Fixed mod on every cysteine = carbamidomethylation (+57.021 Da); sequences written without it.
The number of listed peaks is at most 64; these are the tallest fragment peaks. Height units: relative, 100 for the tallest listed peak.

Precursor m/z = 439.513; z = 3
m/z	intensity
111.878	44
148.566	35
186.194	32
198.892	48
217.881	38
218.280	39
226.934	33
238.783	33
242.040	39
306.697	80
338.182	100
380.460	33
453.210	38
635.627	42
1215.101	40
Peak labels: 338.182 y2; 453.210 y3
Candidates:
#1 NMQDM[Oxidation]VEDYR [40%]
#2 NM[Oxidation]QDMVEDYR [20%]
#3 another sequence or form [40%]
The site of the modification is ambiguous.
Measured neutral mass: 1315.517 Da

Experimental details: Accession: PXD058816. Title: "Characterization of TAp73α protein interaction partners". Organism of origin: Homo sapiens. Identification of protein interaction partners of the p73 isoform TAp73α. SaOS-2 osteosarcoma cells expressing TAp73α or control cells were lysed and p73 complexes were co-immunoprecipitated with an anti-p73 antibody, then analysed by LC-MS/MS in duplicate. The protease here was trypsin. Spectra were acquired by HCD fragmentation; the instrument was Q Exactive HF.